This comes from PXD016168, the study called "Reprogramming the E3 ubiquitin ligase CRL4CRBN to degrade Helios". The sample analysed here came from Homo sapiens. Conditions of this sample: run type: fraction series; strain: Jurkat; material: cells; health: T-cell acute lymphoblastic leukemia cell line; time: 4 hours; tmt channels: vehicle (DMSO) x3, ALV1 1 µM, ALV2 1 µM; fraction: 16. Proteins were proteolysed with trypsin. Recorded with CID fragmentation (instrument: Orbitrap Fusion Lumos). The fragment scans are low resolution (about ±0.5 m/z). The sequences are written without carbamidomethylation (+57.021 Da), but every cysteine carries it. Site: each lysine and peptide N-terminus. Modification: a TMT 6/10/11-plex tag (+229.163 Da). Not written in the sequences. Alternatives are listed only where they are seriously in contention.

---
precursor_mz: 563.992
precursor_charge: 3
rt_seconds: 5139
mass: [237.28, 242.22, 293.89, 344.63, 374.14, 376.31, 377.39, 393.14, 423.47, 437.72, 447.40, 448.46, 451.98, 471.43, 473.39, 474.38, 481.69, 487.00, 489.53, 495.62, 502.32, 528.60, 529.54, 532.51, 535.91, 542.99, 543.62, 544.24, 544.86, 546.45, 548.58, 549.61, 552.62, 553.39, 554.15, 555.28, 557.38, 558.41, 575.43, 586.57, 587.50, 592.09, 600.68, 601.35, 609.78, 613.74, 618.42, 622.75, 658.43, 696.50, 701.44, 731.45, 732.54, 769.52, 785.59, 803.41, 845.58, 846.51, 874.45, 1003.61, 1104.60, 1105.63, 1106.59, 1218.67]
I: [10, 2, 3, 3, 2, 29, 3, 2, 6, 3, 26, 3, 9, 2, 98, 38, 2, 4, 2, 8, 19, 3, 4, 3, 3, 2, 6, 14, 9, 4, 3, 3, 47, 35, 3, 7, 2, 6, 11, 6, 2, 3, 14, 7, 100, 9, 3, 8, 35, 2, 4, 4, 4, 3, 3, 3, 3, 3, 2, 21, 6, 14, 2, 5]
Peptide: IQM[+15.9949]INGSDLPK - near certain
Formula: C68[13C]8H130N16[15N]2O22S
Backbone bonds with an ion: 7 of 10
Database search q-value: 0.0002
Protein match: Protein LTV1 homolog (LTV1, Q96GA3)
Residues: 402-412
Species: Homo sapiens
Peak identities:
237.28  y2^2
376.31  y1
377.39  y1 13C
451.98  b6^2
473.39  y2
474.38  y2 13C
495.62  b7^2
544.24  b8-H2O^2 or b8-NH3^2
552.62  b8^2
586.57  y3
587.50  y3 13C
609.78  b9^2
618.42  b3
701.44  y4
731.45  b4
1104.60  b8